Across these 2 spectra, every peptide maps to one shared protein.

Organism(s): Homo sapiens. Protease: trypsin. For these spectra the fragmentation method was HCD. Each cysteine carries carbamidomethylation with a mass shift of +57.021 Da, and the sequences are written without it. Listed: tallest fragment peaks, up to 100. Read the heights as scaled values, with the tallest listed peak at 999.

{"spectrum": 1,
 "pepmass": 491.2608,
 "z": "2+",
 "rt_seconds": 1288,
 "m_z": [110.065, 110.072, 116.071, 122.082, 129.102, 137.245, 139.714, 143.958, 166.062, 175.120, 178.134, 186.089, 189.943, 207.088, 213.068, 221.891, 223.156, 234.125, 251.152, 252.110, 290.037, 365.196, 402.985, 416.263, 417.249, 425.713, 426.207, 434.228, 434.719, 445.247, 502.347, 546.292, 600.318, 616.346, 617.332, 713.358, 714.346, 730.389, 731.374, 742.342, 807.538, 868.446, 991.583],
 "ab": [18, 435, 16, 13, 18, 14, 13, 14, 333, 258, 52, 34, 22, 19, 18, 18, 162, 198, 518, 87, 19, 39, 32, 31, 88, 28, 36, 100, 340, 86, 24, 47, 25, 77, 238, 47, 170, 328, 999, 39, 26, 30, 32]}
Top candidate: IHNAELQ(deam)R, firm, 99%
Peak annotations: y1 at 175.12, y3 at 417.25, y4 at 546.29, y5 at 617.33, y6 at 731.37, y7 2+ at 434.72, b2 at 251.15, b3 at 365.20, y6-H2O at 713.36, y6-NH3 at 714.35, y7-H2O 2+ at 425.71, y7-NH3 2+ at 426.21, a2 at 223.16, internal-NA at 186.09, internal-HN at 252.11, Imm-H at 110.07

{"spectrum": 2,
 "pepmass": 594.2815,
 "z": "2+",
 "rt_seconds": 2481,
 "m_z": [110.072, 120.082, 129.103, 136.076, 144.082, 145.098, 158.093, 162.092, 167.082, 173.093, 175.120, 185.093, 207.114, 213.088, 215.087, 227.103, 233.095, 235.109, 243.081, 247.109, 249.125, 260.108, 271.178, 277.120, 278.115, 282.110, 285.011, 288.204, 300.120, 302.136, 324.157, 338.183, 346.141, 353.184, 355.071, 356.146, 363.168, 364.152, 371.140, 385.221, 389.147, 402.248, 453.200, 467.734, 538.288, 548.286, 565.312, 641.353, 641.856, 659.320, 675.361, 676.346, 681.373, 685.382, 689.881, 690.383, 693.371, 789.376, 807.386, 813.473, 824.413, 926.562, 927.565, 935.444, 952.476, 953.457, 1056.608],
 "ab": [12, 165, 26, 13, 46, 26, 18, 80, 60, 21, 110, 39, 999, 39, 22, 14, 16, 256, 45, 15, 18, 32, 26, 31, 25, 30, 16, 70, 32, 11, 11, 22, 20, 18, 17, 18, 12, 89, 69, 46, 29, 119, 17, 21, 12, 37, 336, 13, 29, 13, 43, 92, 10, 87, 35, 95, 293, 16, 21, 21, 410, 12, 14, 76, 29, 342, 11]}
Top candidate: SFQ(deam)MQYNLR, firm, 99%
Peak annotations: y1 at 175.12, y2 at 288.20, y3 at 402.25, y4 at 565.31, y5 at 693.37, y6 at 824.41, y7 at 953.46, b2 at 235.11, b3 at 364.15, y1-NH3 at 158.09, y2-NH3 at 271.18, y3-NH3 at 385.22, y4-NH3 at 548.29, y5-NH3 at 676.35, y6-NH3 at 807.39, b3-H2O at 346.14, a2 at 207.11, internal-FQ(deam)-CO at 249.13, internal-MQ at 260.11, internal-FQ(deam) at 277.12, internal-YN at 278.12, Imm-F at 120.08, Imm-Y at 136.08
Further peaks fit a co-eluting peptide: PDSVPPEELKPYHIR, 3+, precursor 592.98. Ions: b2 at 213.09, b3 at 300.12, y5 at 685.38, y6 at 813.47, y7 at 926.56

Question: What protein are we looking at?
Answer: Aspartate--tRNA ligase, mitochondrial (DARS2, Q6PI48).

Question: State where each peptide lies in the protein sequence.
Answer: SFQMQYNLR (180-188), IHNAELQR (543-550).

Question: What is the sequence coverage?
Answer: 17 of 645 residues; coverage 3%.